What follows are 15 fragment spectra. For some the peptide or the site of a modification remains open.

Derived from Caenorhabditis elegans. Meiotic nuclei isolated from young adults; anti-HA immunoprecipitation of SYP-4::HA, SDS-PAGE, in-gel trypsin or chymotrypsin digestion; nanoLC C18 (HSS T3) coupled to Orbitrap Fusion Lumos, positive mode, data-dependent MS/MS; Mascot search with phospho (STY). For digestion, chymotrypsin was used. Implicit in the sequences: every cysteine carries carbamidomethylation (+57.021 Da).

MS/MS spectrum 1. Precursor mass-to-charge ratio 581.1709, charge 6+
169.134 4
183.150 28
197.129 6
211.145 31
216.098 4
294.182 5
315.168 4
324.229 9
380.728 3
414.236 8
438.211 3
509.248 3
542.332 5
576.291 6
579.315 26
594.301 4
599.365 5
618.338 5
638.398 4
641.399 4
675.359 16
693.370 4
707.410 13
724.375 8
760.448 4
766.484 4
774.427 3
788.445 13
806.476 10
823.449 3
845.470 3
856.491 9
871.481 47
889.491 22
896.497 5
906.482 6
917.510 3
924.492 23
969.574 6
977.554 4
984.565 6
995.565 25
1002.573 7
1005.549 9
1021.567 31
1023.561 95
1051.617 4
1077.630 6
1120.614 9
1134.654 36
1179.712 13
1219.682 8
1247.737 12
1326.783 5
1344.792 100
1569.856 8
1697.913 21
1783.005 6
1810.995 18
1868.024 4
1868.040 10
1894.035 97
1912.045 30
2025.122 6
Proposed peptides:
1. KGHDASKTVVPVVGGHAGITIIPLLSQVKPSTKF, 99%
PTMs: none
Molecular formula: C159H265N43O44
Bond coverage: 20 of 33
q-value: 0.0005
Taxon: Caenorhabditis elegans
Observed mass: 3480.982 Da
Interpreted peaks: 169.134 (int(VP-28)), 183.150 (int(IP-28)), 197.129 (int(VP)), 211.145 (int(IP)), 216.098 (int(SQ)), 294.182 (y2), 315.168 (int(SQV)), 324.229 (int(IIP)), 414.236 (int(KPST)), 438.211 (b4), 509.248 (b5), 579.315 (y5), 707.410 (y6), 724.375 (b7), 806.476 (y7), 896.497 (a9), 906.482 (b9-18), 917.510 (y8-17), 924.492 (b9), 995.565 (a10), 1005.549 (b10-18), 1021.567 (y9), 1023.561 (b10), 1120.614 (b11), 1134.654 (y10), 1219.682 (b12), 1247.737 (y11), 1326.783 (y12-18), 1344.792 (y12), 1569.856 (b16), 1697.913 (b18), 1783.005 (a19), 1810.995 (b19), 1894.035 (b20-18), 1912.045 (b20), 2025.122 (b21)

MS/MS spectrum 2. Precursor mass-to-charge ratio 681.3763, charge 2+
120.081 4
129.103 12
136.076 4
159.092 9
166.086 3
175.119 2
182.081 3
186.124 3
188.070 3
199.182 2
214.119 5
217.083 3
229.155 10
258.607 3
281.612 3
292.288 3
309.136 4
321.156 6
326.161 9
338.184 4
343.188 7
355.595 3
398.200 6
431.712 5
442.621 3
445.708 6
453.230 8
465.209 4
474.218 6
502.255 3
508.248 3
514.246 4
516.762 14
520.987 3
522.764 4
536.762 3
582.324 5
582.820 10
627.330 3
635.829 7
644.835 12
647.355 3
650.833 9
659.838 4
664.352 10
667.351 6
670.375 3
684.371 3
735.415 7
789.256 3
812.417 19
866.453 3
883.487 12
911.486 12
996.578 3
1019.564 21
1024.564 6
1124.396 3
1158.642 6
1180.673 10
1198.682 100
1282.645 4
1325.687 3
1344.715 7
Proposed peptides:
1. WRGNLANVIRY, 70%
2. WRGNLANVLRY, 30%
Mass alone cannot separate the I and L versions.
Observed mass: 1360.738 Da
Interpreted peaks for the leading candidate: 136.076 (imm. Y), 159.092 (imm. W), 182.081 (y1), 321.156 (y2-17), 326.161 (b2-17), 338.184 (y2), 343.188 (b2), 398.200 (b7-17(2+)), 582.324 (b10-17(2+)), 627.330 (b5), 647.355 (y5-17), 735.415 (y6), 812.417 (b7), 883.487 (a8), 911.486 (b8), 996.578 (a9), 1019.564 (y9), 1024.564 (b9), 1158.642 (y10-17), 1180.673 (b10)

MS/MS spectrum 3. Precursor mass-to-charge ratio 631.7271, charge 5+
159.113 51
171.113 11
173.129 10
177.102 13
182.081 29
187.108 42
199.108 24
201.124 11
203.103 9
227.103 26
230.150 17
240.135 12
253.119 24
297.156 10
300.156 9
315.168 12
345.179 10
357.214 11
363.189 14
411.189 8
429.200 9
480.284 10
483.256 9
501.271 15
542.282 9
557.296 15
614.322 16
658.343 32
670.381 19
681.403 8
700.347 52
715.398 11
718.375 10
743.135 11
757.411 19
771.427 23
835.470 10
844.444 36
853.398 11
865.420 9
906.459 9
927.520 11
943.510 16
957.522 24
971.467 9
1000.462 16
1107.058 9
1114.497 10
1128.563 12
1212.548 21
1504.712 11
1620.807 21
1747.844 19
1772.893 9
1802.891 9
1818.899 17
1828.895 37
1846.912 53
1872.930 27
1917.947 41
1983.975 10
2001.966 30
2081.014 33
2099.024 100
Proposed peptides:
1. VSVTKEGLELPETEEEKKKFEEDKVAY, 90%
PTMs: none
Molecular formula: C140H224N32O50
Bond coverage: 12 of 26
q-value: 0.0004
Taxon: Caenorhabditis elegans
Observed mass: 3153.599 Da
Interpreted peaks: 159.113 (a2), 182.081 (y1), 187.108 (b2), 253.119 (y2), 297.156 (int(KEG-18)), 300.156 (int(EGL)), 315.168 (int(KEG)), 429.200 (int(EGLE)), 480.284 (y4), 700.347 (y17(3+)), 757.411 (y12(2+)), 853.398 (y7), 943.510 (b9), 1000.462 (y8), 1128.563 (y9), 1872.930 (y15), 1983.975 (y16-18), 2001.966 (y16), 2081.014 (y17-18), 2099.024 (y17)

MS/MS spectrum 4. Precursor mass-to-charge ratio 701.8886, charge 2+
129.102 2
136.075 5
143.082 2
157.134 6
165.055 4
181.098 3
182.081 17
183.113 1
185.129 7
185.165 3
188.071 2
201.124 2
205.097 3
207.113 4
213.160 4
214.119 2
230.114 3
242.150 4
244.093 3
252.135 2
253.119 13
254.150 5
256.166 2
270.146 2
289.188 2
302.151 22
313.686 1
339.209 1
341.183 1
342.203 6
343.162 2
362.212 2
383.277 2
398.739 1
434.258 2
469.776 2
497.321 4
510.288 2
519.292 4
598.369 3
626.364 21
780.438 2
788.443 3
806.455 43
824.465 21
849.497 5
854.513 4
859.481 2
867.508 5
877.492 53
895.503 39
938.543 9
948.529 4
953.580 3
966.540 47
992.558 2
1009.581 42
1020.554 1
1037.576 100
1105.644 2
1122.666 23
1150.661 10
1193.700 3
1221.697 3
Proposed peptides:
1. RIINEPTAAAIAY, 99%
PTMs: none
Molecular formula: C63H103N17O19
Bond coverage: 10 of 12
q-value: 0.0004
Observed mass: 1401.763 Da
Interpreted peaks: 136.075 (imm. Y), 143.082 (int(AA)), 157.134 (int(AI-28)), 182.081 (y1), 185.129 (int(AI)), 214.119 (int(AAA)), 244.093 (int(NE)), 252.135 (int(PTA-18)), 253.119 (y2), 256.166 (int(AAI)), 270.146 (int(PTA)), 341.183 (int(PTAA)), 362.212 (b6(2+)), 383.277 (b3), 497.321 (b4), 510.288 (b10-18(2+)), 519.292 (b10(2+)), 598.369 (a5), 626.364 (b5), 806.455 (b7-18), 824.465 (b7), 867.508 (a8), 877.492 (b8-18), 895.503 (b8), 938.543 (a9), 948.529 (b9-18), 966.540 (b9), 1009.581 (a10), 1020.554 (b10-17), 1037.576 (b10), 1122.666 (a11), 1150.661 (b11), 1193.700 (a12), 1221.697 (b12)

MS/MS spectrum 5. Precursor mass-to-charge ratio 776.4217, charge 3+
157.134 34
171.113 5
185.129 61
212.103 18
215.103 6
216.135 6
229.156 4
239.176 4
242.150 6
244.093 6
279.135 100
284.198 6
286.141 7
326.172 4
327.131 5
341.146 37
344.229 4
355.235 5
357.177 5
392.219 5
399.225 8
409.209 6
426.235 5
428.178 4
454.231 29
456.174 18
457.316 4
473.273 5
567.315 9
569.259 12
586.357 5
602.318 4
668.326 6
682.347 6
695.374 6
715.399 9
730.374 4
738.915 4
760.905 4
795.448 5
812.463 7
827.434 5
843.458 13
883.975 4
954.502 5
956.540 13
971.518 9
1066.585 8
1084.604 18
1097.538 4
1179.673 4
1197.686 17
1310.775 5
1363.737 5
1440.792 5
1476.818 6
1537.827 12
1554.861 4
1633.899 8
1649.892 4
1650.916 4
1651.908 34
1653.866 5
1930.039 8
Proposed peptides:
1. LAVDPNEIIQLQEESKKIPY, 90%
PTMs: none
Molecular formula: C105H171N25O34
Bond coverage: 5 of 19
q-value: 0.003
Taxon: Caenorhabditis elegans
Observed mass: 2326.243 Da
Interpreted peaks: 157.134 (a2), 185.129 (b2), 279.135 (y2), 284.198 (b3), 286.141 (int(AVD)), 327.131 (int(DPN)), 341.146 (int(PNE)), 344.229 (int(SKK)), 355.235 (int(IIQ)), 357.177 (int(NEI)), 392.219 (y3), 399.225 (b4), 454.231 (int(PNEI)), 456.174 (int(DPNE)), 457.316 (int(SKKI)), 473.273 (int(ESKK)), 567.315 (int(PNEII)), 695.374 (int(PNEIIQ))

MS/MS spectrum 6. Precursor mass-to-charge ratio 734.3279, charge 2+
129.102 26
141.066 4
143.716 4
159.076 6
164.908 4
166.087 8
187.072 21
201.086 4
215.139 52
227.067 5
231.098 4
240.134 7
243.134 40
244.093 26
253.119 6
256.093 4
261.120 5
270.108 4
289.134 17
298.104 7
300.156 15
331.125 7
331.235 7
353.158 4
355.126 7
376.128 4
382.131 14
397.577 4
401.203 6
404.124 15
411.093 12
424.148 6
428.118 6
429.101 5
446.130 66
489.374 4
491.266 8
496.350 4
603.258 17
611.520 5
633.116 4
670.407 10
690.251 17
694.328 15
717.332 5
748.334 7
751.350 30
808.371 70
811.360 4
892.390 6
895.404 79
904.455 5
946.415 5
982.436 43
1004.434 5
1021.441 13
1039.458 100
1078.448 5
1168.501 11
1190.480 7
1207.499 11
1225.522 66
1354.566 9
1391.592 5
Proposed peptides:
1. LEGEGSSGGGGRGGGSF, 99%
PTMs: none
Molecular formula: C58H90N20O25
Bond coverage: 11 of 16
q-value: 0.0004
Taxon: Homo sapiens
Observed mass: 1466.641 Da
Interpreted peaks: 159.076 (int(EG-28)), 166.087 (y1), 187.072 (int(EG)), 215.139 (a2), 243.134 (b2), 244.093 (int(GEG)), 253.119 (y2), 300.156 (b3), 331.125 (int(GEGS)), 694.328 (y8), 751.350 (y9), 808.371 (y10), 895.404 (y11), 982.436 (y12), 1021.441 (y13-18), 1039.458 (y13), 1168.501 (y14), 1225.522 (y15), 1354.566 (y16)

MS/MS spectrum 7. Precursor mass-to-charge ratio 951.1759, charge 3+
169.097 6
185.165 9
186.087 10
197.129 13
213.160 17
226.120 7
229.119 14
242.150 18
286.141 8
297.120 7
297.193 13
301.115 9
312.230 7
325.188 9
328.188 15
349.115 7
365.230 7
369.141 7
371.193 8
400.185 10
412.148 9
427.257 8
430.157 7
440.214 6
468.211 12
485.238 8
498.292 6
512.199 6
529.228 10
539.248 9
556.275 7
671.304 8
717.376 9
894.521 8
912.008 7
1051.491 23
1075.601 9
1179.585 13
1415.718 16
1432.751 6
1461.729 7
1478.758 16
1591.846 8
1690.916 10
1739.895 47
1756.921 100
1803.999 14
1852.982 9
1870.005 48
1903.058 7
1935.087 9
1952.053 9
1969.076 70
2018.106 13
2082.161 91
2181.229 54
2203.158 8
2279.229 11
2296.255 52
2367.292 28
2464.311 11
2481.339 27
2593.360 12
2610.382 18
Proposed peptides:
1. AAVENADVIVIPAGVPRKPGMTRDDLF, 90%
PTMs: none
Molecular formula: C126H207N35O38S
Bond coverage: 12 of 26
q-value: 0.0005
Taxon: Caenorhabditis elegans
Observed mass: 2850.506 Da
Interpreted peaks: 169.097 (int(PA)), 185.165 (int(VI-28)), 186.087 (int(NA)), 197.129 (int(VP)), 213.160 (int(VI)), 226.120 (int(PAG)), 229.119 (int(VE)), 242.150 (b3), 286.141 (int(ADV)), 301.115 (int(NAD)), 312.230 (int(VIV)), 325.188 (int(PAGV)), 328.188 (int(DVI)), 371.193 (b4), 400.185 (int(NADV)), 427.257 (int(DVIV)), 430.157 (int(ENAD)), 468.211 (b5-17), 485.238 (b5), 539.248 (b6-17), 556.275 (b6), 671.304 (b7), 1051.491 (y9), 1179.585 (y10), 1415.718 (y12-17), 1432.751 (y12), 1739.895 (y16-17), 1756.921 (y16), 1852.982 (y17-17), 1870.005 (y17), 1952.053 (y18-17), 1969.076 (y18), 2082.161 (y19), 2181.229 (y20), 2279.229 (y21-17), 2296.255 (y21), 2367.292 (y22), 2464.311 (y23-17), 2481.339 (y23), 2593.360 (y24-17), 2610.382 (y24)

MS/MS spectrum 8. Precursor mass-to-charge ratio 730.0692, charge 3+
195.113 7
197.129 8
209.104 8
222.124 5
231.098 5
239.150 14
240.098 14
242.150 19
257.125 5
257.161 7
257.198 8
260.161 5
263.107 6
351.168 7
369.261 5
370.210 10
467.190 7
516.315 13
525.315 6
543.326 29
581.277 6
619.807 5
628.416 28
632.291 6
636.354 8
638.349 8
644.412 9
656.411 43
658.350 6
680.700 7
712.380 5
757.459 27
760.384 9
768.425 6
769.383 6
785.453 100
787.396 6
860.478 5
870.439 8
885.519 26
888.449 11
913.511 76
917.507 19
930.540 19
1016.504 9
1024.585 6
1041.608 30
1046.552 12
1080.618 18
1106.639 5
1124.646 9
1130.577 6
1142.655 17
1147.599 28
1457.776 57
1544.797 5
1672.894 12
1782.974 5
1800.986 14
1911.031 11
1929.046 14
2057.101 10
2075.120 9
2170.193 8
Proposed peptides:
1. RVISSIEQKTEGSEKKQQL, 99%
PTMs: none
Molecular formula: C92H162N28O33
Bond coverage: 14 of 18
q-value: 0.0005
Taxon: Caenorhabditis elegans
Observed mass: 2187.186 Da
Interpreted peaks: 231.098 (int(TE)), 239.150 (b2-17), 242.150 (y2-18), 257.125 (int(QQ)), 257.161 (int(QK)), 257.198 (int(KK)), 260.161 (y2), 369.261 (b3), 370.210 (y3-18), 516.315 (y4), 525.315 (b5-18), 543.326 (b5), 628.416 (a6), 636.354 (b11(2+)), 638.349 (y11(2+)), 644.412 (y5), 656.411 (b6), 757.459 (a7), 768.425 (b7-17), 785.453 (b7), 860.478 (y7), 885.519 (a8), 913.511 (b8), 917.507 (y8), 1024.585 (b9-17), 1041.608 (b9), 1046.552 (y9), 1124.646 (b10-18), 1130.577 (y10-17), 1142.655 (b10), 1147.599 (y10), 1544.797 (b14), 1672.894 (b15), 1782.974 (b16-18), 1800.986 (b16), 1911.031 (b17-18), 1929.046 (b17), 2057.101 (b18)

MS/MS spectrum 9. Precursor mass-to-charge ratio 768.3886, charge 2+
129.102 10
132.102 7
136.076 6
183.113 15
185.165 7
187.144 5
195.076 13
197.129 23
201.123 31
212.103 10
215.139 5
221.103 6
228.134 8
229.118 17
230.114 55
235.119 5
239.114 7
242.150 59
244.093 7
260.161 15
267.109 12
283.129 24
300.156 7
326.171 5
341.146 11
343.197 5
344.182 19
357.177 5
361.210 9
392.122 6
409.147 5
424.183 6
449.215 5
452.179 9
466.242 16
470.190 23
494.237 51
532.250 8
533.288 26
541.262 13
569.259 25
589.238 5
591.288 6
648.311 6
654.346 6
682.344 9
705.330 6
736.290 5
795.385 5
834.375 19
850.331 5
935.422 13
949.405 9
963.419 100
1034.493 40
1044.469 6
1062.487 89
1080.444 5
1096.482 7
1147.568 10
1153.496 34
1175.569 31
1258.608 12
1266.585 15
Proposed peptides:
1. LNEHPGGEEVITQL, 99%
PTMs: none
Molecular formula: C66H106N18O24
Bond coverage: 12 of 13
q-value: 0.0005
Taxon: Caenorhabditis elegans
Observed mass: 1534.763 Da
Interpreted peaks: 132.102 (y1), 212.103 (int(PGG)), 228.134 (b2), 242.150 (y2-18), 244.093 (int(GGE)), 260.161 (y2), 341.146 (int(PGGE)), 343.197 (y3-18), 344.182 (y3-17), 357.177 (b3), 361.210 (y3), 466.242 (a4), 470.190 (int(PGGEE)), 494.237 (b4), 569.259 (int(PGGEEV)), 591.288 (b5), 648.311 (b6), 705.330 (b7), 834.375 (b8), 935.422 (a9), 963.419 (b9), 1034.493 (a10), 1044.469 (b10-18), 1062.487 (b10), 1147.568 (a11), 1175.569 (b11), 1258.608 (b12-18)

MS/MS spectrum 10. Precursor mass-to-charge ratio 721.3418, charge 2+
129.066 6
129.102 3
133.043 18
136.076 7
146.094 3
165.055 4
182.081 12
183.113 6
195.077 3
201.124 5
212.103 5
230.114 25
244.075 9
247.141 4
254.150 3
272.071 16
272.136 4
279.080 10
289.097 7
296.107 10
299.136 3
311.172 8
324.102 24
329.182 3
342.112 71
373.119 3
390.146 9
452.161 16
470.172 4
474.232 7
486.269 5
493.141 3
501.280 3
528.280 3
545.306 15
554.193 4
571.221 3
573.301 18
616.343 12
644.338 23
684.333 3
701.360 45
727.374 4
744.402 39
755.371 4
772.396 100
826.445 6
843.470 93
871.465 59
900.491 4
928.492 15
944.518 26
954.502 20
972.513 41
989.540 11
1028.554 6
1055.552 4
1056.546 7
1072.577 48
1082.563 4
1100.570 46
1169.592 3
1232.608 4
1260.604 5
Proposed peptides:
1. RDTTVAGAVTQCY, 99%
PTMs: only the fixed ones
Molecular formula: C59H96N18O22S
Bond coverage: 10 of 12
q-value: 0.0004
Taxon: Caenorhabditis elegans
Observed mass: 1440.669 Da
Interpreted peaks: 129.066 (int(AG)), 133.043 (imm. C(cam)), 136.076 (imm. Y), 182.081 (y1), 183.113 (int(TV-18)), 201.124 (int(TV)), 212.103 (int(TQ-18)), 230.114 (int(TQ)), 272.136 (b2), 289.097 (int(QC)), 311.172 (int(VTQ-18)), 324.102 (y2-18), 329.182 (int(VTQ)), 342.112 (y2), 390.146 (int(TQC)), 452.161 (y3-18), 470.172 (y3), 474.232 (b4), 545.306 (a5), 554.193 (y4-17), 571.221 (y4), 573.301 (b5), 616.343 (a6), 644.338 (b6), 684.333 (b7-17), 701.360 (b7), 744.402 (a8), 755.371 (b8-17), 772.396 (b8), 843.470 (a9), 871.465 (b9), 944.518 (a10), 954.502 (b10-18), 972.513 (b10), 1072.577 (a11), 1082.563 (b11-18), 1100.570 (b11), 1232.608 (a12), 1260.604 (b12)

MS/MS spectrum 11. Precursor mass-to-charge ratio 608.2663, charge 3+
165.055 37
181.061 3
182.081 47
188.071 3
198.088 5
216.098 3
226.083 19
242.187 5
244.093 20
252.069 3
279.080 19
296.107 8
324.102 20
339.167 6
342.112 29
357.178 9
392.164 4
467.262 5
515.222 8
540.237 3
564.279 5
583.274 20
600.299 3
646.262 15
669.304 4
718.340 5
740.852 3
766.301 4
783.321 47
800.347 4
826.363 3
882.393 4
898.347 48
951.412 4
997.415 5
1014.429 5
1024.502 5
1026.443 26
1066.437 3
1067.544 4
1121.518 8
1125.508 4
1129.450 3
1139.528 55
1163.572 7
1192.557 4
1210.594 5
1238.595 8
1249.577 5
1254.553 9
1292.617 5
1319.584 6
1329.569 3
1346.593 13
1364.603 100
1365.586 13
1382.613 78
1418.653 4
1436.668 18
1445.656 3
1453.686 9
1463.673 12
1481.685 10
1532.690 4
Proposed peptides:
1. QDLKDHMRDAGDVCY, 99%
PTMs: only the fixed ones
Molecular formula: C74H115N23O27S2
Bond coverage: 8 of 14
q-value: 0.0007
Taxon: Caenorhabditis elegans
Observed mass: 1821.777 Da
Interpreted peaks: 182.081 (y1), 216.098 (a2), 226.083 (b2-18), 242.187 (int(LK)), 244.093 (b2), 324.102 (y2-18), 339.167 (b3-18), 342.112 (y2), 357.178 (b3), 467.262 (b4-18), 540.237 (int(DHMR)), 583.274 (b5-17), 600.299 (b5), 1024.502 (b8), 1121.518 (b9-18), 1139.528 (b9), 1192.557 (b10-18), 1249.577 (b11-18), 1364.603 (b12-18), 1365.586 (b12-17), 1382.613 (b12), 1453.686 (a13), 1463.673 (b13-18), 1481.685 (b13)

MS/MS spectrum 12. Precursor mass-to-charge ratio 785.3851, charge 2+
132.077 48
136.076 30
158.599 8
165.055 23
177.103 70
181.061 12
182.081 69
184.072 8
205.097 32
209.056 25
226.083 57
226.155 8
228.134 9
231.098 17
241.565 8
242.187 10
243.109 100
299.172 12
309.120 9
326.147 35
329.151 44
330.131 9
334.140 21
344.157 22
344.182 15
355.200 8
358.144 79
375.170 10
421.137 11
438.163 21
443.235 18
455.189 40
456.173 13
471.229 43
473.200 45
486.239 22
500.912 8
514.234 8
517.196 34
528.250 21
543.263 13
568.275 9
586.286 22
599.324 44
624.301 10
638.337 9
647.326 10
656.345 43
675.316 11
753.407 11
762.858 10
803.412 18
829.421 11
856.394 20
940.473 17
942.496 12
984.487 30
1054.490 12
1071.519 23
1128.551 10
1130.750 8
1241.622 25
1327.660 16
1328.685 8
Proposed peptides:
1. NQTEIKPEMIGFY, 99%
PTMs: none
Molecular formula: C71H108N16O22S
Bond coverage: 9 of 12
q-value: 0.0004
Taxon: Caenorhabditis elegans
Observed mass: 1568.756 Da
Interpreted peaks: 136.076 (imm. Y), 177.103 (int(GF-28)), 182.081 (y1), 205.097 (int(GF)), 226.083 (b2-17), 226.155 (int(KP)), 231.098 (int(TE)), 242.187 (int(IK)), 243.109 (b2), 326.147 (b3-18), 329.151 (y2), 344.157 (b3), 344.182 (int(TEI)), 355.200 (int(KPE)), 358.144 (int(PEM)), 455.189 (b4-18), 456.173 (b4-17), 471.229 (int(PEMI)), 473.200 (b4), 486.239 (int(KPEM)), 528.250 (int(PEMIG)), 568.275 (b5-18), 586.286 (b5), 675.316 (int(PEMIGF)), 856.394 (y7), 940.473 (b8), 984.487 (y8), 1054.490 (b9-17), 1071.519 (b9), 1241.622 (b11), 1327.660 (y11)

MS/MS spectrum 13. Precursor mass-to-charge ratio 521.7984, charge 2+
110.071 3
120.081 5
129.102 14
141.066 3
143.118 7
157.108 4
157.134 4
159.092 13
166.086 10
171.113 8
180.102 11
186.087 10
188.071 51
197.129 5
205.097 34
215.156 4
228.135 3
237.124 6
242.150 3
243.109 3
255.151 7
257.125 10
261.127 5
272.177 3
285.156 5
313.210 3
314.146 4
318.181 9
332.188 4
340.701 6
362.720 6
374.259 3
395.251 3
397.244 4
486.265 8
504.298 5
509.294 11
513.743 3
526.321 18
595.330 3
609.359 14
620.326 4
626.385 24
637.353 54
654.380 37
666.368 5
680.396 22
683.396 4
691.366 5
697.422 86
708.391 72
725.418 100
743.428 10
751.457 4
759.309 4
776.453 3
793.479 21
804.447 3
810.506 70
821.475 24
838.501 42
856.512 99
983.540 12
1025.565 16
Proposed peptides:
1. RRVNQAIW, 99%
PTMs: none
Molecular formula: C46H75N17O11
Bond coverage: 5 of 7
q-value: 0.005
Taxon: Caenorhabditis elegans
Observed mass: 1041.582 Da
Interpreted peaks: 159.092 (imm. W), 205.097 (y1), 243.109 (int(NQ)), 255.151 (b4-17(2+)), 313.210 (b2), 314.146 (int(NQA)), 318.181 (y2), 395.251 (b3-17), 509.294 (b4-17), 526.321 (b4), 626.385 (a5), 637.353 (b5-17), 654.380 (b5), 697.422 (a6), 708.391 (b6-17), 725.418 (b6), 810.506 (a7), 821.475 (b7-17), 838.501 (b7)

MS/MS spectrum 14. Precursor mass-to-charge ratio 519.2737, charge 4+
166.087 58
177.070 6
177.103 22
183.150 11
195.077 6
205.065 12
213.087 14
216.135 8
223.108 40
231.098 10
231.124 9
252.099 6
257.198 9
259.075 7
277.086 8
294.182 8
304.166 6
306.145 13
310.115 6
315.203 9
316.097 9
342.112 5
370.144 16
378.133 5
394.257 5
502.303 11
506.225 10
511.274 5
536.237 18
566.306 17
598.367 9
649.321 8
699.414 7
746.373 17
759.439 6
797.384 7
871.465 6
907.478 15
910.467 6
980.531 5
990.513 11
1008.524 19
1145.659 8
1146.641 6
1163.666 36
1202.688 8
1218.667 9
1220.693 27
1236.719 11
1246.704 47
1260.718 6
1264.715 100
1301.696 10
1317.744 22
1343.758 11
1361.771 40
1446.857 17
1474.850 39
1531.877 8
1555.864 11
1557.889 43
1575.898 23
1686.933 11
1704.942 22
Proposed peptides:
1. KKHGDKRVVDTPITEM[Oxidation]GF, 99%
PTMs: oxidation on M16
Molecular formula: C90H148N26O28S
Bond coverage: 11 of 17
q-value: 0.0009
Taxon: Caenorhabditis elegans
Observed mass: 2073.066 Da
Interpreted peaks: 166.087 (y1), 177.070 (int(M[Oxidation]G-28)), 205.065 (int(M[Oxidation]G)), 213.087 (int(TE-18)), 223.108 (y2), 231.098 (int(TE)), 257.198 (b2), 259.075 (int(EM[Oxidation]-18)), 277.086 (int(EM[Oxidation])), 306.145 (y3-64), 310.115 (int(HGD)), 370.144 (y3), 378.133 (int(TEM[Oxidation])), 394.257 (b3), 536.237 (y5-64), 566.306 (b5), 649.321 (y6-64), 746.373 (y13-17(2+)), 1145.659 (b10-18), 1146.641 (b10-17), 1163.666 (b10), 1236.719 (a11), 1246.704 (b11-18), 1264.715 (b11), 1343.758 (b12-18), 1361.771 (b12), 1446.857 (a13), 1474.850 (b13), 1557.889 (b14-18), 1575.898 (b14), 1686.933 (b15-18), 1704.942 (b15)

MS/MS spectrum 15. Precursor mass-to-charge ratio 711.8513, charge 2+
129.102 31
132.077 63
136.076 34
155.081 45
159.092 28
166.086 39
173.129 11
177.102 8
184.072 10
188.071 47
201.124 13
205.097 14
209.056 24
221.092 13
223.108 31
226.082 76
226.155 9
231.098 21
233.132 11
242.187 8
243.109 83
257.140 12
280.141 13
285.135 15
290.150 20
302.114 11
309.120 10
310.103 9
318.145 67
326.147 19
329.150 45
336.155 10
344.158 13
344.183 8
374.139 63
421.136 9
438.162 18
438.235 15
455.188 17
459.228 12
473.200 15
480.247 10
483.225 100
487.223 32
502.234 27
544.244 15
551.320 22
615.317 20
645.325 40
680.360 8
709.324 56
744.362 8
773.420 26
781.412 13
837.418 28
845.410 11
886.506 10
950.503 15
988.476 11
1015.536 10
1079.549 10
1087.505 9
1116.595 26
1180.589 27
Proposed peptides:
1. NQTEIKPEM[Oxidation]IGF, 99%
PTMs: oxidation on M9
Molecular formula: C62H99N15O21S
Bond coverage: 9 of 11
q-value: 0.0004
Taxon: Caenorhabditis elegans
Observed mass: 1421.688 Da
Interpreted peaks: 166.086 (y1), 205.097 (y2-18), 223.108 (y2), 226.082 (b2-17), 243.109 (b2), 326.147 (b3-18), 344.158 (b3), 344.183 (int(TEI)), 374.139 (int(PEM[Oxidation])), 455.188 (b4-18), 473.200 (b4), 483.225 (y4), 487.223 (int(PEM[Oxidation]I)), 502.234 (int(KPEM[Oxidation])), 544.244 (int(PEM[Oxidation]IG)), 645.325 (y6-64), 709.324 (y6), 773.420 (y7-64), 837.418 (y7), 886.506 (y8-64), 950.503 (y8), 1079.549 (y9), 1087.505 (b9), 1116.595 (y10-64), 1180.589 (y10)